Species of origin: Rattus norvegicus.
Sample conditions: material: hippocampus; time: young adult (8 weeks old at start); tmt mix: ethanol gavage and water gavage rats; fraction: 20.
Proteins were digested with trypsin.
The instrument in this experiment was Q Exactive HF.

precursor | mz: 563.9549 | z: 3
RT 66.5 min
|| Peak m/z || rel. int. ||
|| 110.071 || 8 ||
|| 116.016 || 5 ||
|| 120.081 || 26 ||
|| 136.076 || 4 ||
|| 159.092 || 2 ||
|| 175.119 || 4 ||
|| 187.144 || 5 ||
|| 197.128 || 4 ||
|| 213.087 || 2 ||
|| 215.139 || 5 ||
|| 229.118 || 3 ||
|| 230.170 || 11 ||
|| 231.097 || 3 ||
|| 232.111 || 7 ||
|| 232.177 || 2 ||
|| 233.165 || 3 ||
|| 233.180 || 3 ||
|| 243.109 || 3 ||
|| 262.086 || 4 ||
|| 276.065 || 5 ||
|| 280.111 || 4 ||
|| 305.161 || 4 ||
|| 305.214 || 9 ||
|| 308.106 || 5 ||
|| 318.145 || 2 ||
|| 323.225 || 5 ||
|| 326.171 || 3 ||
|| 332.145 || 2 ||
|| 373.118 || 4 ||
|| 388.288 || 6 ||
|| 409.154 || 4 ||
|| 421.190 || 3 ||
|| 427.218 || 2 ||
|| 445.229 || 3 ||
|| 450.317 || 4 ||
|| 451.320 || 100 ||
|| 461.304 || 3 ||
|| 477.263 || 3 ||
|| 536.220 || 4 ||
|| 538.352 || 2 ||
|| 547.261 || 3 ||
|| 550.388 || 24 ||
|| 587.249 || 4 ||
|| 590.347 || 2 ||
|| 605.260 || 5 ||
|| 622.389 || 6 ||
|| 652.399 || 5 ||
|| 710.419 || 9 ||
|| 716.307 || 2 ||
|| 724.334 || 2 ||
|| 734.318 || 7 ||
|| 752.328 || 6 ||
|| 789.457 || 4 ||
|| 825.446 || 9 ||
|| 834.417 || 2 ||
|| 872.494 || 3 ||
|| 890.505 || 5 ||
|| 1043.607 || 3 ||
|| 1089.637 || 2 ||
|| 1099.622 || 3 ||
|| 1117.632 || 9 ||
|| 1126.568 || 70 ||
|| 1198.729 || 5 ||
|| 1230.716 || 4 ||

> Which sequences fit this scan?
LTETC(+57.02)FLDC(+57.02)VK(+304.21) (prob. 99%)

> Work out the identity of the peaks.
* 120.081 = F immonium
* 187.144 = a(2)
* 197.128 = b(2)-H2O
* 213.087 = TE-H2O internal
* 215.139 = b(2)
* 229.118 = LD internal
* 231.097 = TE internal
* 262.086 = TC(+57.02) internal
* 276.065 = DC(+57.02) internal
* 280.111 = C(+57.02)F-CO internal
* 305.214 = intact tag
* 308.106 = C(+57.02)F internal
* 326.171 = b(3)-H2O
* 332.145 = TET internal
* 409.154 = TC(+57.02)F internal
* 421.190 = C(+57.02)FL internal
* 427.218 = b(4)-H2O
* 445.229 = b(4)
* 451.320 = y(1)
* 536.220 = C(+57.02)FLD internal
* 550.388 = y(2)
* 587.249 = b(5)-H2O
* 605.260 = b(5)
* 710.419 = y(3)
* 724.334 = a(6)
* 734.318 = b(6)-H2O
* 752.328 = b(6)
* 825.446 = y(4)

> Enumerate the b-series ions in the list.
b2, b4, b5 and b6.

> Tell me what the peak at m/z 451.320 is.
The m/z 451.320 peak is y(1), meaning the last residue (K), charge 1+.